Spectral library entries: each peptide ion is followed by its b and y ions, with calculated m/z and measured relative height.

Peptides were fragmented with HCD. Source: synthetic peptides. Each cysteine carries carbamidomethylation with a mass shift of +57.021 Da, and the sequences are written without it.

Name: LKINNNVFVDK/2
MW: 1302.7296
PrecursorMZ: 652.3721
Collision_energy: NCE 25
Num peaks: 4
147.113 100 y1
242.186 100 b2
595.830 100 y10²⁺
1062.558 100 y9

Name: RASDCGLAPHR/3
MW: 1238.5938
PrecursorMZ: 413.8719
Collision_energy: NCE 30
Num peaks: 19
156.593 2 y2²⁺
158.092 2 b3²⁺
175.119 28 y1
205.119 26 y3²⁺
228.146 1 b2
240.638 8 y4²⁺
295.621 2 b5²⁺
312.178 14 y2
315.178 3 b3
324.132 2 b6²⁺
409.231 94 y3
430.204 21 b4
480.268 53 y4
590.235 5 b5
593.352 10 y5
647.257 100 b6
650.373 10 y6
760.341 28 b7
831.378 6 b8

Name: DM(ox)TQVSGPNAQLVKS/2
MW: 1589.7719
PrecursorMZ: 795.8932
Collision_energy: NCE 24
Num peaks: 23
234.145 49 y2
263.070 27 b2
333.213 14 y3
364.117 14 b3
446.297 15 y4
492.176 29 b4
574.356 8 y5
591.244 41 b5
614.338 1 y12²⁺
645.393 4 y6
664.862 9 y13²⁺
678.276 10 b6
735.298 4 b7
856.489 15 y8
913.510 40 y9
1000.542 100 y10
1017.431 4 b10
1099.611 32 y11
1145.489 5 b11
1227.669 8 y12
1258.573 5 b12
1328.717 8 y13
1357.642 10 b13

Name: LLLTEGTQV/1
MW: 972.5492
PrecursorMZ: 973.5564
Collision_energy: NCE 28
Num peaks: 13
227.175 100 b2
246.145 56 y2
340.259 53 b3
347.193 24 y3
404.214 31 y4
441.307 57 b4
533.257 58 y5
570.350 54 b5
627.371 37 b6
634.304 71 y6
728.419 32 b7
747.388 43 y7
856.477 42 b8

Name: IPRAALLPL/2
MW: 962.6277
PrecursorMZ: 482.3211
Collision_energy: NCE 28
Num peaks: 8
132.102 2 y1
211.144 1 b2
229.155 100 y2
342.239 2 y3
509.319 2 b5
622.404 19 b6
735.488 99 b7
850.551 2 y8

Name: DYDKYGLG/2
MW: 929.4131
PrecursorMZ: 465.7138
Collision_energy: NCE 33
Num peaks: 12
189.123 17 y2
246.145 6 y3
279.098 19 b2
394.124 5 b3
408.200 8 y7²⁺
409.208 20 y4
522.219 2 b4
537.303 29 y5
652.330 100 y6
685.283 4 b5
742.304 39 b6
815.393 3 y7

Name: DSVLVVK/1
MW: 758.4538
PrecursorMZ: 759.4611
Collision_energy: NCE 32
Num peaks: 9
147.113 12 y1
203.066 3 b2
246.181 25 y2
302.135 73 b3
345.250 20 y3
415.219 100 b4
458.334 13 y4
514.287 34 b5
644.434 5 y6

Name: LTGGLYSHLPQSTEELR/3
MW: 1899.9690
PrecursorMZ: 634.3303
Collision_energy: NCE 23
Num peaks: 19
215.139 24 b2
288.203 1 y2
329.182 3 b4
442.266 3 b5
471.756 3 b9²⁺
480.243 10 y8²⁺
546.288 1 y4
584.311 1 b11²⁺
605.329 3 b6
648.831 6 y11²⁺
730.362 18 y12²⁺
734.368 4 y6
786.904 4 y13²⁺
815.415 8 y14²⁺
829.420 3 b8
843.926 100 y15²⁺
894.450 31 y16²⁺
942.504 4 b9
959.479 11 y8